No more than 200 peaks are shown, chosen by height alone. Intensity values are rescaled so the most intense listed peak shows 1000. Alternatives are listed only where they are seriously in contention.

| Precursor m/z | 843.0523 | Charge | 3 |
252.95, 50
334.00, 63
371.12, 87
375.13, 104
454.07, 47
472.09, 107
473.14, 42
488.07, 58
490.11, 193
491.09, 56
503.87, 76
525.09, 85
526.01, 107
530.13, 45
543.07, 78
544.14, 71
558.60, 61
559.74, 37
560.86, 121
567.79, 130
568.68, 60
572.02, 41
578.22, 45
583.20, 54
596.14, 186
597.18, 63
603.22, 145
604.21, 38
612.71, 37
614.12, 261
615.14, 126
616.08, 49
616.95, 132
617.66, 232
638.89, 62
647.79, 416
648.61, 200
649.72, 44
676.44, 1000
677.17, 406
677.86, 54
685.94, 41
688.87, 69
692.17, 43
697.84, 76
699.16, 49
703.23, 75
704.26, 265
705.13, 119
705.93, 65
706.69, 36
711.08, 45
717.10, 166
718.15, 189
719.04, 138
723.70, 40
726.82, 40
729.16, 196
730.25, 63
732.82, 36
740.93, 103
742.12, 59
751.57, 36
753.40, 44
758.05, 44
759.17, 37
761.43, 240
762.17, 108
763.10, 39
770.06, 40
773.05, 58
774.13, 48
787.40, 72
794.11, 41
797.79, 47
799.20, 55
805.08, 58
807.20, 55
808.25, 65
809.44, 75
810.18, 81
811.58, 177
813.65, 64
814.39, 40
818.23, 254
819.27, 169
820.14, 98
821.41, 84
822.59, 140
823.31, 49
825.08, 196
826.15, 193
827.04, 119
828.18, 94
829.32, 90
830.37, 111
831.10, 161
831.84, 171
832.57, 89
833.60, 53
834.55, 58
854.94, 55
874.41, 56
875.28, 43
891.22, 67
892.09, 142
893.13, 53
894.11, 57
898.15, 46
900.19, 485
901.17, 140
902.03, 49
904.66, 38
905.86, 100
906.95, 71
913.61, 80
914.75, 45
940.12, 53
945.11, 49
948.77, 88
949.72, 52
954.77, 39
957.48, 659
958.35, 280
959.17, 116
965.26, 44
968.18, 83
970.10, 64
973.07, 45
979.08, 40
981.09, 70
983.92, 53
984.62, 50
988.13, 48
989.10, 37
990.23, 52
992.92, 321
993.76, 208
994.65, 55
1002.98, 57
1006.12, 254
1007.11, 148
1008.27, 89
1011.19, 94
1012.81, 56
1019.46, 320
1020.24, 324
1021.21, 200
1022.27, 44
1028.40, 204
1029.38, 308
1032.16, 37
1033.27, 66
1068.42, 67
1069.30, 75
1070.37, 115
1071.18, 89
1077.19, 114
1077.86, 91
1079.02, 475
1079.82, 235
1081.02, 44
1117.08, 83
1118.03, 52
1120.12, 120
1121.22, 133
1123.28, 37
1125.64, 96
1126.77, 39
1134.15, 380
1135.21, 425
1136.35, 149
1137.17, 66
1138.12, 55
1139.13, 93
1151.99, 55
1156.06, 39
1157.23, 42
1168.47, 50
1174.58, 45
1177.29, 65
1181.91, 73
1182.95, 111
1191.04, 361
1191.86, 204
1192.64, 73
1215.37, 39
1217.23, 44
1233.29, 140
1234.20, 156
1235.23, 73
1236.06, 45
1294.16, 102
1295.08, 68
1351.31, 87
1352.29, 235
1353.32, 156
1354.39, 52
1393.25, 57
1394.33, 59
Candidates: {"SGLLTAADYNNLC[Carbamidomethyl]QC[Carbamidomethyl]ENLDDIK": "99%"}
Chemical formula: C104H167N29O40S2; Calculated mass: 2526.1367 Da; Precursor mass error: -0.6 ppm; Matched intensity: 35%; Cleavages seen: 15 of 21; Residues whose order the peaks leave open: S1-L3, Q14-E16, D20-I21
Peak annotations: 375.13 (y3), 490.11 (y4), 603.22 (y5), 717.10 (y6), 1134.15 (y9), 1294.16 (y10), 647.79 (y10++), 704.26 (y11++), 818.23 (y13++), 900.19 (y14++), 957.48 (y15++), 992.92 (y16++), 1028.40 (y17++), 1079.02 (y18++), 1135.21 (y19++), 371.12 (b4), 472.09 (b5), 543.07 (b6), 614.12 (b7), 729.16 (b8), 892.09 (b9), 1120.12 (b11), 1233.29 (b12), 616.95 (b12++), 905.86 (b16++), 1019.46 (b18++), 1191.04 (b21++), 525.09 (b6-H2O), 596.14 (b7-H2O), 761.43 (y12++ or b14++), 1006.12 (y8 or b10), 473.14 (b5 13C), 491.09 (y4 13C), 597.18 (b7-H2O 13C), 604.21 (y5 13C), 615.14 (b7 13C), 730.25 (b8 13C), 893.13 (b9 13C), 1295.08 (y10 13C)

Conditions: Enzyme used for proteolysis: trypsin. Ions fragmented via CID. MS2 resolution: low (0.5 m/z tolerance).